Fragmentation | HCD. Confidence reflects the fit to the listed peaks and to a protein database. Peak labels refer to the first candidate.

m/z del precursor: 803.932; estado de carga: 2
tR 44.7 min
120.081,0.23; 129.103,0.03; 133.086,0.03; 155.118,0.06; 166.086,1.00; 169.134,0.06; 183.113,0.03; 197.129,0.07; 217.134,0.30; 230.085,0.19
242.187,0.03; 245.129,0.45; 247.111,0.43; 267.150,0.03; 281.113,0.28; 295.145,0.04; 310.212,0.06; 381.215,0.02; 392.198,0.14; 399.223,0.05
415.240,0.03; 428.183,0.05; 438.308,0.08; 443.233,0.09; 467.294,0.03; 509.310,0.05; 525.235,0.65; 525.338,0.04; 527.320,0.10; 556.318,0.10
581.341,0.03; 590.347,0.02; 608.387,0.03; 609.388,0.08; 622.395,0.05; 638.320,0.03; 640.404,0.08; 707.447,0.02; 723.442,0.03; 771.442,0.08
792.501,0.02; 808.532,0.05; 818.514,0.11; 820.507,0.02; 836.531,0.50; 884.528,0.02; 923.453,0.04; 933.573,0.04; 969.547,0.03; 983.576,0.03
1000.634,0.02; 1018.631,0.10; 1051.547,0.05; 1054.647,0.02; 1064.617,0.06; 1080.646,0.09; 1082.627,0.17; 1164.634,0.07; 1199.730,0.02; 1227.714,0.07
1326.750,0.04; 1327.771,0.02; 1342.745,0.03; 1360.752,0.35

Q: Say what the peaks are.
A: 120.081 imm(F) | 183.113 b2-CH4SO | 247.111 b2 | 281.113 y2 | 310.212 int PVL | 392.198 int PFF | 399.223 int SPTI | 415.240 a4 | 428.183 y3 | 438.308 int PVLK | 443.233 b4 | 525.235 y4 | 525.338 int PVLKS | 556.318 b5 | 581.341 b11-H2O^2 | 590.347 b11^2 | 622.395 int PVLKSP | 638.320 y5 | 707.447 b7-CH4SO | 771.442 b7 | 923.453 y8 | 969.547 b9 | 1018.631 b10-CH4SO | 1051.547 y9 | 1064.617 b10-H2O | 1082.627 b10 | 1164.634 y10 | 1326.750 b12 | 1342.745 y12-H2O | 1360.752 y12

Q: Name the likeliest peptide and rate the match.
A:
- VM[Oxidation]PVLKSPTIPFFD (prob. 99%)

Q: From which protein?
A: Beta-casein (CSN2, P05814), residues 114 to 127.

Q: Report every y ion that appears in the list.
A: y2, y3, y4, y5, y8, y9, y10 and y12.